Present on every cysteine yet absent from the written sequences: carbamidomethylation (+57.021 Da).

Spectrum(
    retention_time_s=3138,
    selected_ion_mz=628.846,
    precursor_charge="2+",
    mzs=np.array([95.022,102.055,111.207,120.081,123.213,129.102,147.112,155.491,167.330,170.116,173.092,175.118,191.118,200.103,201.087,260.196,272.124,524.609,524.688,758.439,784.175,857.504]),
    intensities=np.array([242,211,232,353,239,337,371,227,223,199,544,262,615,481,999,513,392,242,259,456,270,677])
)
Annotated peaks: 147.112 is y1; 260.196 is y2; 758.439 is y6; 857.504 is y7; 201.087 is b2; 272.124 is b3; 129.102 is y1-18; 173.092 is a2; 200.103 is int AQ; 102.055 is E immonium
Proposed sequence: AEAQVQELQLK
Confidence in the match: very strong, 99%
Modified residues: none; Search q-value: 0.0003; From protein: Myosin-9 (MYH9, A0A671YF00); Taxon: Sparus aurata; Residues whose order the peaks leave open: A1-E2, Q6-Q9

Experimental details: Species: Sparus aurata. Sample details: material: liver; trial: overcrowding; time: 54 days. The digestion used trypsin. These spectra were measured on Q Exactive.